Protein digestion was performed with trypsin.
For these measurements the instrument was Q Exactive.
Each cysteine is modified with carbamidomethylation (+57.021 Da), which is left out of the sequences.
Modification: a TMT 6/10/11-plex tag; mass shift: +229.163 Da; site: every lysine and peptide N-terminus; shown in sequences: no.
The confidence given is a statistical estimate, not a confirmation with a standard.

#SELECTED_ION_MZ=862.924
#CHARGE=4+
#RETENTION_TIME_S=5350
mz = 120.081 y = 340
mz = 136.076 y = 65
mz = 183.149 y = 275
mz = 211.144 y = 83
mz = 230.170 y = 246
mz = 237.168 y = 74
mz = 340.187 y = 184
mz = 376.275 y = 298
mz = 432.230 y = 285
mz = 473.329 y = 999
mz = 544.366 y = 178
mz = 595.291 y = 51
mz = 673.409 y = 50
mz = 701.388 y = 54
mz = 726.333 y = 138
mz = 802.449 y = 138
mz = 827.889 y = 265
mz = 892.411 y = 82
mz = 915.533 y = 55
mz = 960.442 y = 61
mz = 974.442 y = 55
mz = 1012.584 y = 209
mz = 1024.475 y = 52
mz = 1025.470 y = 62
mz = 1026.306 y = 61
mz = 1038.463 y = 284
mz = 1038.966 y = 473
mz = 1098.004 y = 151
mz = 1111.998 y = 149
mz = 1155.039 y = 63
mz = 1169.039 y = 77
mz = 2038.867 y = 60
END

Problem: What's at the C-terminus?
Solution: K, lysine.

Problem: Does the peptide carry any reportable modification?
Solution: No, none to report.

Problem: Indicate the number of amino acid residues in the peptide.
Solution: 26 amino acid residues.

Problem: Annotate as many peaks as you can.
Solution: y1 at 376.28, y2 at 473.33, y2++ at 237.17, y3 at 544.37, y4 at 673.41, y5 at 802.45, y6 at 915.53, y7 at 1012.58, b2 at 432.23, b3 at 595.29, b4 at 726.33, b13++ at 827.89, b14++ at 892.41, b16++ at 1038.46, b17++ at 1112.00, internal PL-CO at 183.15, internal PL at 211.14, internal PLE at 340.19, immonium F at 120.08, immonium Y at 136.08, cleaved tag at 230.17, b16++ M+1 at 1038.97

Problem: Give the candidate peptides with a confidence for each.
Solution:
  SDYMVGSYGPRPDEYEFLTPLEEAPK - almost certain, 99%